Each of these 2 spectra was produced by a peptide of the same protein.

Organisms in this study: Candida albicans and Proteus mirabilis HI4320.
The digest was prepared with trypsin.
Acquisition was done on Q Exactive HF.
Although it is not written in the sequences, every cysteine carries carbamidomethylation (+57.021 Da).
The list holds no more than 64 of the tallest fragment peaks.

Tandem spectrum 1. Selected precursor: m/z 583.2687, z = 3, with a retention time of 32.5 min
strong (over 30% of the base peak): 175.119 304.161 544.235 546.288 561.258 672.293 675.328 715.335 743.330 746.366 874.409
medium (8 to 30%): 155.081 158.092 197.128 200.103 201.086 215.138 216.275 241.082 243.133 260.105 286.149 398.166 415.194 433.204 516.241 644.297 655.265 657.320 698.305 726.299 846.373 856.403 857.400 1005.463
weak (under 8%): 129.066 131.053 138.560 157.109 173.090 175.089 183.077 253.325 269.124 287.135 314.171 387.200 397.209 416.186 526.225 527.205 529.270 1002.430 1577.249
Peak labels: 743.330 -> b6, 746.366 -> y6, 715.335 -> a6, 672.293 -> b5, 175.119 -> y1, 546.288 -> y4, 544.235 -> b4, 304.161 -> y2, 675.328 -> y5, 857.400 -> y7-NH3, 415.194 -> b3, 433.204 -> y3, 158.092 -> y1-NH3, 644.297 -> a5, 516.241 -> a4, 655.265 -> b5-NH3, 286.149 -> b2, 398.166 -> b3-NH3, 1005.463 -> y8, 215.138 -> int(EI-CO), 200.103 -> int(QA), 260.105 -> int(MQ), 201.086 -> int(AE), 657.320 -> y5-H2O, 726.299 -> b6-NH3, 243.133 -> int(EI), 1002.430 -> b8, 269.124 -> b2-NH3, 287.135 -> y2-NH3, 183.077 -> int(AE-H2O), 526.225 -> b4-H2O, 157.109 -> y1-H2O, 173.090 -> int(AE-CO), 527.205 -> b4-NH3, 314.171 -> int(AEI), 387.200 -> a3
Putative IDs:
1. REEEQAMQAEIEER	99%

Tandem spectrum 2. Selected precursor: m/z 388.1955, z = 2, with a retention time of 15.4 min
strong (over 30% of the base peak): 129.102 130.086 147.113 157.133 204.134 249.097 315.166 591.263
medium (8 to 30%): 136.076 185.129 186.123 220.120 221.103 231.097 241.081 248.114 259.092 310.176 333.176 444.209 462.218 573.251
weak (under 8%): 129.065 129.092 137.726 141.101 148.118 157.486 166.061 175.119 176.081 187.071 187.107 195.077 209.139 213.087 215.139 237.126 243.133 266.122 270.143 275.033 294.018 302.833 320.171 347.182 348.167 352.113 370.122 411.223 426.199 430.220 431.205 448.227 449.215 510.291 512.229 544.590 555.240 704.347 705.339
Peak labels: 157.133 -> a2, 129.102 -> y1-H2O, 204.134 -> y2, 130.086 -> y1-NH3, 315.166 -> y3-H2O, 147.113 -> y1, 591.263 -> y5, 333.176 -> y3, 573.251 -> y5-H2O, 241.081 -> int(EE-H2O), 444.209 -> y4-H2O, 186.123 -> y2-H2O, 231.097 -> int(EE-CO), 185.129 -> b2, 462.218 -> y4, 259.092 -> int(EE), 243.133 -> int(IE), 215.139 -> int(IE-CO), 187.071 -> int(EG), 704.347 -> y6, 187.107 -> y2-NH3, 148.118 -> y1 M+1
Putative IDs:
1. AIEEEGK	99%

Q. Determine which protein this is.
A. DNA-binding protein (hns, B4EXS1, Proteus mirabilis).

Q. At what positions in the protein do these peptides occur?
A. REEEQAMQAEIEER (41-54), AIEEEGK (121-127).

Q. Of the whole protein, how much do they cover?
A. Coverage 16% (21/134 residues).